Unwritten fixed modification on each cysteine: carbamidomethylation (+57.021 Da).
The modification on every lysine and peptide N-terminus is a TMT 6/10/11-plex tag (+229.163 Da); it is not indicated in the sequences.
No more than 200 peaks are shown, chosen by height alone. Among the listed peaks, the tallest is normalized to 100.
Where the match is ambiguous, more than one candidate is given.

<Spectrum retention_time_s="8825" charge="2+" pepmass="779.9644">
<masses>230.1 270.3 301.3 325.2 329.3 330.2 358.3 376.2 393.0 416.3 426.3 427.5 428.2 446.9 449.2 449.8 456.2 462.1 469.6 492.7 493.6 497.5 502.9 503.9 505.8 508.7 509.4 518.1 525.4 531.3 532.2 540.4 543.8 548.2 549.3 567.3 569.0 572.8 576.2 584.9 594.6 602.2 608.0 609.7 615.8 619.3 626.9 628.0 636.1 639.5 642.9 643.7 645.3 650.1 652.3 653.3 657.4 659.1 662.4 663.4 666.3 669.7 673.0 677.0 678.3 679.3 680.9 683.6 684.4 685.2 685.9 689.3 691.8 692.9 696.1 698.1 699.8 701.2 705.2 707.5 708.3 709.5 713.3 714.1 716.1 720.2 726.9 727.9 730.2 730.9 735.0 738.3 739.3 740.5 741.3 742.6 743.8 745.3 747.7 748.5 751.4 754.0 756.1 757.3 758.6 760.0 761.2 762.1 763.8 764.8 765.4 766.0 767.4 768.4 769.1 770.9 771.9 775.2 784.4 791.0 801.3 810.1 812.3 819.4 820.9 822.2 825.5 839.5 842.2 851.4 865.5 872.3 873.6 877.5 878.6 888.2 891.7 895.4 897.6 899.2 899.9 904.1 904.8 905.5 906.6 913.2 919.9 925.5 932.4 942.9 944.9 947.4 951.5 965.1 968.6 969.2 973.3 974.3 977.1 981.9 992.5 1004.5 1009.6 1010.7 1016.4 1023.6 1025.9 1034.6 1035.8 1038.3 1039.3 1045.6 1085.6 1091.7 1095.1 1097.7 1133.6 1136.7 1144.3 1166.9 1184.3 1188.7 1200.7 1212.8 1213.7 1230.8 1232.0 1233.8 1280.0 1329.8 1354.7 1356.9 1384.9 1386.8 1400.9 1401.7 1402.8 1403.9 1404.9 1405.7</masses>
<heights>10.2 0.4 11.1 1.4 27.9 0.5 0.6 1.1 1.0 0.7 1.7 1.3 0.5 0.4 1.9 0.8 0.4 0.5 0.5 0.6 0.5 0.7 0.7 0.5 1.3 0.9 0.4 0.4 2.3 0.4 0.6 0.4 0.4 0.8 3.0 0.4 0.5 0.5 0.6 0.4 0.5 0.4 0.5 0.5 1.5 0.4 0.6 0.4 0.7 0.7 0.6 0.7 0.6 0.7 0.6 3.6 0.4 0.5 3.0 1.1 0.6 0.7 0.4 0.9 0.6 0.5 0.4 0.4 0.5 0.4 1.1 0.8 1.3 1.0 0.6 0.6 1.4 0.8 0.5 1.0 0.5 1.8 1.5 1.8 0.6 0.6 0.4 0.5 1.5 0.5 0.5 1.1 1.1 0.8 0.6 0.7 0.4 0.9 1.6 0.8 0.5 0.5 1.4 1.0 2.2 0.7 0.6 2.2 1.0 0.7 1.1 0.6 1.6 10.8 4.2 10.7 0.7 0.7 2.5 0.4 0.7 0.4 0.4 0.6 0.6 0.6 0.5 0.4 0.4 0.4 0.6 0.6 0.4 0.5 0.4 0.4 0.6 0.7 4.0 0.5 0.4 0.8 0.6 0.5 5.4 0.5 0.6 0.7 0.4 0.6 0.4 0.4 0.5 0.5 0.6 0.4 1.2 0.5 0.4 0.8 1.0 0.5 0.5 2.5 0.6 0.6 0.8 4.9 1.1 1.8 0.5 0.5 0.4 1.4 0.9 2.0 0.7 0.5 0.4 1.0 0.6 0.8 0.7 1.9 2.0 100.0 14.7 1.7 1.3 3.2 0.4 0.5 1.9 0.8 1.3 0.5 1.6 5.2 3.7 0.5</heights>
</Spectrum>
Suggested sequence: VPVQMILSSLSR
Probability correct: 99%
Could also be: none found
Modified residues: only the fixed ones
Molecular formula: C66[13C]4H124N17[15N]O19S
Theoretical neutral mass: 1557.9115 Da
Observed mass: 1557.914 Da
Order not shown by the fragments: P2-V3, S8-R12
Fragment assignments:
y5	549.3
y6	662.4
y8	906.6
y9	1034.6
y11	1230.8
b1	329.3
b3	525.4
b4	653.3
b5	784.4
b6	897.6
b7	1010.7
y11-NH3	1213.7
a1	301.3
precursor-H2O 2+	770.9
y6 13C	663.4
y9 13C	1035.8

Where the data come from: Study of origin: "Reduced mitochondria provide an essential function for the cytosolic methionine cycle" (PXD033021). The sample was obtained from Paratrimastix pyriformis. Sample conditions: material: cells; tmt channels: differential centrifugation subcellular fractions (LOPIT). Digested with trypsin. Recorded with CID fragmentation (instrument: Orbitrap Fusion). Expect fragment mass errors of up to 0.5 m/z.